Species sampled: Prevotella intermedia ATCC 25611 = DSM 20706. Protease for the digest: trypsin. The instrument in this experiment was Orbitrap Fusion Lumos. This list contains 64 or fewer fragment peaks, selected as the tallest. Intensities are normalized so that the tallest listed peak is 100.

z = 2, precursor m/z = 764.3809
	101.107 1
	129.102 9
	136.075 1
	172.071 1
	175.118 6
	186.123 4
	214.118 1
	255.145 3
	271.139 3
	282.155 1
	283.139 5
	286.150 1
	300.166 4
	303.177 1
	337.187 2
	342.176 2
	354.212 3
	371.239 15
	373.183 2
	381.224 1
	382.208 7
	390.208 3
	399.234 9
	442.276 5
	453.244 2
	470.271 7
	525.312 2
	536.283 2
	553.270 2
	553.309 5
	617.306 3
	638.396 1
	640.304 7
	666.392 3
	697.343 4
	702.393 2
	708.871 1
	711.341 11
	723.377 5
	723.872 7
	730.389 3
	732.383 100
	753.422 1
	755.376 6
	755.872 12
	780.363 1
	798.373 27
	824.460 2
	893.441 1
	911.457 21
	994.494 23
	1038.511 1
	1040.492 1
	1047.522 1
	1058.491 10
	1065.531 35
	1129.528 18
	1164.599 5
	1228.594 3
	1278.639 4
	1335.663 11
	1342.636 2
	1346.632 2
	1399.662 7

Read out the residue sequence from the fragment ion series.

The 2+ precursor at m/z 764.3809 corresponds to a neutral mass of 1526.747 Da.

y series, read from the C-terminus, beginning at water plus a proton (19.018):
y1 175.118: +156.100 = R
y2 303.177: +128.059 = Q
y3 390.208: +87.031 = S
y4 553.270: +163.062 = Y
y5 640.304: +87.034 = S
y6 711.341: +71.037 = A
y7 798.373: +87.032 = S
y8 911.457: +113.084 = L/I
y9 1058.491: +147.034 = M(+15.99)
y10 1129.528: +71.037 = A
y11 1228.594: +99.066 = V
y12 1342.636: +114.042 = N
y13 1399.662: +57.026 = G
Delta (MH+ - last y): 128.09 = K

The b series goes from the N-terminus, and its starting value is a proton (1.007):
b2 186.123: +185.116 = a gap (could be G + K, in either order)
b3 300.166: +114.043 = N
b4 399.234: +99.068 = V
b5 470.271: +71.037 = A
b6 617.306: +147.035 = M(+15.99)
b7 730.389: +113.083 = L/I

KGNVAM(+15.99)LSASYSQR matches; calculated mass 1526.751 Da. Note that the steps do not separate L from I.

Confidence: 99%
Fragment assignments: 101.107 = a_1, 136.075 = immonium Y, 172.071 = internal GN, 175.118 = y_1, 186.123 = b_2, 214.118 = internal NV, 271.139 = internal GNV, 282.155 = b_3-H2O, 283.139 = b_3-NH3, 286.150 = y_2-NH3, 300.166 = b_3, 303.177 = y_2, 342.176 = internal GNVA, 371.239 = a_4, 373.183 = y_3-NH3, 381.224 = b_4-H2O, 382.208 = b_4-NH3, 390.208 = y_3, 399.234 = b_4, 442.276 = a_5, 453.244 = b_5-NH3, 470.271 = b_5, 553.270 = y_4, 553.309 = b_6-CH4SO, 617.306 = b_6, 640.304 = y_5, 666.392 = b_7-CH4SO, 702.393 = a_7, 711.341 = y_6, 730.389 = b_7, 732.383 = p-CH4SO++, 753.422 = b_8-CH4SO, 755.376 = p-H2O++, 755.872 = p-NH3++, 780.363 = y_7-H2O, 798.373 = y_7, 824.460 = b_9-CH4SO, 893.441 = y_8-H2O, 911.457 = y_8, 994.494 = y_9-CH4SO, 1058.491 = y_9, 1065.531 = y_10-CH4SO, 1129.528 = y_10, 1164.599 = y_11-CH4SO, 1228.594 = y_11, 1278.639 = y_12-CH4SO, 1335.663 = y_13-CH4SO, 1342.636 = y_12, 1399.662 = y_13